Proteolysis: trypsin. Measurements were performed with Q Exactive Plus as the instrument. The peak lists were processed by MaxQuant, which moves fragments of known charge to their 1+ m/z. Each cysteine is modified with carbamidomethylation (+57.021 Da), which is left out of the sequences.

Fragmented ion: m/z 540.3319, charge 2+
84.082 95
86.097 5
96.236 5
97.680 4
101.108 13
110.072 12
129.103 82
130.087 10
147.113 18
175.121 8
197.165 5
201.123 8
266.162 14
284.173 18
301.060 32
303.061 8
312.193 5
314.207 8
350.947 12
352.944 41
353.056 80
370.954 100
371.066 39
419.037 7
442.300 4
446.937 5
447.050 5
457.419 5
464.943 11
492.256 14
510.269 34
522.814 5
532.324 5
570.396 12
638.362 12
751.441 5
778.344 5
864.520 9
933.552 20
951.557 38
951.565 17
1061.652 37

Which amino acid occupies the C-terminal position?
K, lysine.

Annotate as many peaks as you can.
147.113: y1 +K | 284.173: y2 +H | 510.269: y4 +PE | 638.362: y5 +K | 751.441: y6 +L | 864.520: y7 +L | 951.565: y8 +S | 442.300: b4 | 570.396: b5 +K | 933.552: b8 +PEH | 129.103: y1-H2O | 130.087: y1-NH3 | 266.162: y2-H2O | 492.256: y4-H2O | 312.193: b3-NH3 | 101.108: a1 | 314.207: internal SLL | 84.082: Imm-K-NH3 | 86.097: Imm-L/I | 110.072: Imm-H

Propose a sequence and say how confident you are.
KSLLKPEHK
ID confidence: firm, 99%
Runners-up: none

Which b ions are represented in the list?
b4, b5 and b8.